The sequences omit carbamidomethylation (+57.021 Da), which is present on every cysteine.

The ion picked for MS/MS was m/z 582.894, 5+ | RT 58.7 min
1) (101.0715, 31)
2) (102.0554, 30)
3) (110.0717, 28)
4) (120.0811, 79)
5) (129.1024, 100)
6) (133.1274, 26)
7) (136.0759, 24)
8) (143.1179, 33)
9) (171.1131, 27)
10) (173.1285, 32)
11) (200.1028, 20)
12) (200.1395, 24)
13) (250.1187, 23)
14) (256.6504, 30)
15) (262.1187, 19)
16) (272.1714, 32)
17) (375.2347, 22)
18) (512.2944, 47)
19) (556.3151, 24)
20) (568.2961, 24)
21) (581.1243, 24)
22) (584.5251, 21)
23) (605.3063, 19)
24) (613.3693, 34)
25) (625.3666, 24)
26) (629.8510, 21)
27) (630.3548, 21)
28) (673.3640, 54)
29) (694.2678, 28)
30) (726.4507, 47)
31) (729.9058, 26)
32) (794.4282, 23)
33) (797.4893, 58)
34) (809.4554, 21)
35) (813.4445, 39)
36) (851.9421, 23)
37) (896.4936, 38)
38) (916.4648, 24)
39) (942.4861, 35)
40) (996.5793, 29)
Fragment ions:
ion	m/z
y3 +VTR	375.2347
y4 +H	512.2944
y4^2	256.6504
y8	896.4936
y10^2 +SK	556.3151
y11^2 +F	629.8510
y12^2 +S	673.3640
y13^2 +L	729.9058
y14^2 +E	794.4282
y15^2 +D	851.9421
y15^3	568.2961
y16^2 +E	916.4648
b2 +AK	200.1395
immonium Q	101.0715
immonium E	102.0554
immonium H	110.0717
immonium F	120.0811
y11^2+i	630.3548
Ranked matches: {"AKFNFQQTNEDELSFSKGDVIHVTR": "99%"}
Modified residues: none | Calculated mass: 2909.4308 Da | Backbone bonds with an ion: 11 of 24 | From protein: Rho guanine nucleotide exchange factor 7 (ARHGEF7, Q14155) | Protein positions: 191-215 | Protein's organism: Homo sapiens

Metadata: The analysed material came from Homo sapiens. Conditions of this sample: extract: whole proteome; method: triplex SILAC (light/medium/heavy), basic reversed-phase fractionation, Q Exactive; silac mix: light DMSO, medium lenalidomide 1 uM, heavy lenalidomide 10 uM; fraction: 08. Digested with trypsin. How were the ions fragmented? By HCD.